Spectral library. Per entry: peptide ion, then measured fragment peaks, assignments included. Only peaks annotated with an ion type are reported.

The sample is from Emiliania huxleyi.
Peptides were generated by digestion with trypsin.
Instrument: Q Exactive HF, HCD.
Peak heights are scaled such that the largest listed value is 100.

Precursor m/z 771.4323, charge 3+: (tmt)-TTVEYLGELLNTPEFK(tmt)
102.055 11 immonium E
120.081 23 immonium F
136.076 58 immonium Y
159.077 6 int GE-CO
171.113 12 int LG
181.097 11 int TP-H2O
187.072 26 int GE
199.108 32 int TP
209.092 6 int PE-H2O
216.098 24 int NT
227.103 22 int PE
228.135 9 int LN
230.171 100 whole tag
243.135 5 int EL
300.156 15 int LGE
331.218 12 b1
375.224 13 y4++
376.276 83 y1
432.266 14 b2
523.345 86 y2
531.335 20 b3
632.383 7 a4
634.377 9 y3-H2O
652.388 23 y3
660.377 85 b4
749.440 55 y4
795.446 7 a5
805.430 7 b5-H2O
823.441 66 b5
936.525 27 b6
946.521 7 y6-H2O
947.503 6 y6-NH3
964.530 5 y6
993.547 15 b7
1122.589 21 b8
Conf.: secure, 99%

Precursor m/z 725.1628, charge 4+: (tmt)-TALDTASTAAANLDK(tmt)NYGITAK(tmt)
136.076 12 immonium Y
143.082 6 int AA
145.097 9 int TA-CO
155.082 4 int TA-H2O
173.092 9 int TA
230.171 100 whole tag
331.218 8 b1
376.276 67 y1
402.255 23 b2
447.313 35 y2
515.340 25 b3
548.361 44 y3
630.367 46 b4
661.445 4 y4
676.920 8 y8++
713.404 27 b5-H2O
718.467 11 y5
731.414 24 b5
734.433 4 y9++
784.441 5 b6-H2O
802.452 16 b6
871.473 13 b7-H2O
889.485 4 b7
972.522 5 b8-H2O
Conf.: secure, 99%

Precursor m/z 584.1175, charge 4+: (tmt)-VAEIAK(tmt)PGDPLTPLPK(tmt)
155.082 2 int PG
171.113 3 int TP-CO
183.149 41 int PL-CO
199.108 2 int TP
211.144 13 int PL
215.139 3 int LT
230.170 83 whole tag
237.168 16 y2++
270.109 12 int PGD
294.181 6 int PLT-H2O
301.244 7 a1
312.192 5 int PLT
329.239 13 b1
376.276 30 y1
400.276 9 b2
429.303 3 int AK(tmt)
473.329 100 y2
501.323 2 a3
529.319 11 b3
535.853 33 b6++
586.413 2 y3
627.368 2 int K(tmt)PGD
642.403 7 b4
670.404 38 b9++
683.466 5 y4
713.440 3 b5
Conf.: secure, 99%

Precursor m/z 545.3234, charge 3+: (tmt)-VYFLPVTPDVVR
120.081 83 immonium F
136.076 13 immonium Y
158.093 8 y1-NH3
169.134 61 int PV-CO
175.119 48 y1
183.113 6 int VT-H2O
185.092 9 int PD-CO
197.129 26 int PV
201.124 12 int VT
213.087 19 int PD
230.171 100 whole tag
257.161 5 y2-NH3
274.188 5 y2
293.172 15 y5++
298.177 10 int PVT
301.244 24 a1
312.156 14 int PDV
329.239 56 b1
373.256 48 y3
464.307 10 a2
471.257 5 y4-NH3
488.284 21 y4
492.302 76 b2
585.336 39 y5
611.376 25 a3
639.371 71 b3
686.383 20 y6
724.460 4 a4
752.455 23 b4
785.451 6 y7
882.505 11 y8
Conf.: secure, 99%

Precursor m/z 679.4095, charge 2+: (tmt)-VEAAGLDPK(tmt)
171.113 1 int GL
230.170 97 whole tag
301.244 18 a1
329.239 22 b1
376.276 23 y1
430.287 8 a2
455.318 2 y2-H2O
458.282 28 b2
473.329 100 y2
501.324 4 a3
529.319 15 b3
572.361 2 a4
600.356 11 b4
657.377 11 b5
742.467 2 a6
770.461 3 b6
885.489 20 b7
Conf.: secure, 99%

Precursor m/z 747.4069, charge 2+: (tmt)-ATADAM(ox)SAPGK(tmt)
230.170 100 whole tag
273.213 18 a1
288.119 1 int TAD
301.208 29 b1
374.260 5 a2
376.276 26 y1
402.255 14 b2
416.271 22 y2-NH3
433.298 6 y2
445.298 5 a3
455.282 1 b3-H2O
473.293 11 b3
530.350 56 y3
560.325 3 a4
570.309 1 b4-H2O
588.320 41 b4
601.387 13 y4
659.357 12 b5
688.419 6 y5
715.406 25 precursor-CH4SO++
742.394 7 b6-CH4SO
771.456 3 y6-CH4SO
829.426 6 b7-CH4SO
842.494 11 y7-CH4SO
900.463 6 b8-CH4SO
1028.558 1 y9-CH4SO
Conf.: secure, 99%